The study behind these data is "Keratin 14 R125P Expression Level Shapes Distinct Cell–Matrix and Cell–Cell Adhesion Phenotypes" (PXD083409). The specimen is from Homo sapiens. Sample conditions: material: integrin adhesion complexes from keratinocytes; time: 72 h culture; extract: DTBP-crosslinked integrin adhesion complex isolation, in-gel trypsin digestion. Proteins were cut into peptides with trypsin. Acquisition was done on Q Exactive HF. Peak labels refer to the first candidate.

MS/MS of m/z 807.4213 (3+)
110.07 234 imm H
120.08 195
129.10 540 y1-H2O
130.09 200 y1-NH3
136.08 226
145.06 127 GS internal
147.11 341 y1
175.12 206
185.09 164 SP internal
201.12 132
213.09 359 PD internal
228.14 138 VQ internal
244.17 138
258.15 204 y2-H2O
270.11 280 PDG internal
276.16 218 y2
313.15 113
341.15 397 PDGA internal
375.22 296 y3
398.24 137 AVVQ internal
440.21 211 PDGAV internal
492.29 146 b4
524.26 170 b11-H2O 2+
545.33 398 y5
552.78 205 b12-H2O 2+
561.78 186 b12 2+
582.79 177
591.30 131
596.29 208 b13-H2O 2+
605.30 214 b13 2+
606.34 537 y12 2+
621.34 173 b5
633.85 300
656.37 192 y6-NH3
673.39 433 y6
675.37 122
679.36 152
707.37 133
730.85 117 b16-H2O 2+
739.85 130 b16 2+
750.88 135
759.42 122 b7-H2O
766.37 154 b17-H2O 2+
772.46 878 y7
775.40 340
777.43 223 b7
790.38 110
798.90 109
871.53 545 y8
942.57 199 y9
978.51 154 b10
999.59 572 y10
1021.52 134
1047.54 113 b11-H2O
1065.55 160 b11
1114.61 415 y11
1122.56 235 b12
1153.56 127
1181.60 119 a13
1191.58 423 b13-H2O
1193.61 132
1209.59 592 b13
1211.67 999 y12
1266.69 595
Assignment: [+42.0106]-KALHEGVGSGSGSPDGAVVQGLVEK
Match confidence: likely
Observed mass: 2419.242 Da